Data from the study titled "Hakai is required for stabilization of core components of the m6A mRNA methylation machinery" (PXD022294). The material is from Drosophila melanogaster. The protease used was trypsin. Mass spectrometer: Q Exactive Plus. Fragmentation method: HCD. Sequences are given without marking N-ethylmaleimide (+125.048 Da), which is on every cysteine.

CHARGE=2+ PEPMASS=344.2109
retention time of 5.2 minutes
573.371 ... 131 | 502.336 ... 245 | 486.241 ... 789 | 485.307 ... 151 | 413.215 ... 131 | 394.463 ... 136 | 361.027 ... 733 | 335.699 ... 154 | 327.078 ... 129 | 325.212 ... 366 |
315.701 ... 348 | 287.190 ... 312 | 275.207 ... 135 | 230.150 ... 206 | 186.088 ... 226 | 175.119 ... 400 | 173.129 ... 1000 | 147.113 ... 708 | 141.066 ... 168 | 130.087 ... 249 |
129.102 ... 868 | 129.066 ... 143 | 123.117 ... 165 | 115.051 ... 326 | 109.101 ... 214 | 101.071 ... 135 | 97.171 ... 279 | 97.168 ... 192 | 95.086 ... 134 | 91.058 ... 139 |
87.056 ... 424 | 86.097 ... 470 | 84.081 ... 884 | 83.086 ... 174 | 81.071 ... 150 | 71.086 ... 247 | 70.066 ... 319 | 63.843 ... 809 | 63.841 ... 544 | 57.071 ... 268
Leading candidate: GGANIKK
How sure: almost certain
Chemical formula: C29H54N10O9 | Monoisotopic mass: 686.4075 Da | Intensity explained: 42% | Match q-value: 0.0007 | Source protein: Drosophila dodeca-satellite protein 1 (Dp1, Q9U982) | Species: Drosophila melanogaster | Neutral mass: 686.407 Da
Identified fragments: 84.08: immonium K-NH3 | 129.10: y1-H2O | 147.11: y1 | 86.10: immonium L/I | 87.06: a2 | 315.70: y6++ | 115.05: b2 | 287.19: y5++ | 130.09: y1-NH3 | 502.34: y4 | 186.09: b3 | 335.70: parent-NH3++ | 485.31: y4-NH3 | 275.21: y2 | 573.37: y5 | 413.22: b5